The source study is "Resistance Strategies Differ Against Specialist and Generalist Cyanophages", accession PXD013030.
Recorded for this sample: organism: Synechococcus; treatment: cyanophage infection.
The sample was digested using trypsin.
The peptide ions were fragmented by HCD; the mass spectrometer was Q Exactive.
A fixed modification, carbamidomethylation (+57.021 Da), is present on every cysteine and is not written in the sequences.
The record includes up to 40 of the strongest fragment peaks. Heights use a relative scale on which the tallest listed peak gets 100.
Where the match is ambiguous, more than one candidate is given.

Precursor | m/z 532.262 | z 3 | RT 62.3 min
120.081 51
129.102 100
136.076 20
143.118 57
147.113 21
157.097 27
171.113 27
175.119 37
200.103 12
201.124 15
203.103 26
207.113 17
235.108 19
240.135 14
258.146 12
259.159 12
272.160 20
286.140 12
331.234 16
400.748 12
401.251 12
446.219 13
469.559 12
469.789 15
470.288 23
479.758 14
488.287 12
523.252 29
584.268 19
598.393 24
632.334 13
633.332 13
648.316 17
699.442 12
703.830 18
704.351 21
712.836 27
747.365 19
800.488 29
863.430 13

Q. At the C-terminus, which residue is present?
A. R, arginine.

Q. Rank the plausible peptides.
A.
#1 AVEKAN[Deamidated]SFDDDKVR (0.90)

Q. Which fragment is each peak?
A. 175.119: y_1, 259.159: y_4^2, 632.334: y_5, 747.365: y_6, 584.268: y_10^2, 648.316: y_11^2, 712.836: y_12^2, 171.113: b_2, 703.830: y_12-H2O^2, 143.118: a_2, 272.160: a_3, 120.081: imm. F

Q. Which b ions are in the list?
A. b2.

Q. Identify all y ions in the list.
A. y1, y4, y5, y6, y10, y11 and y12.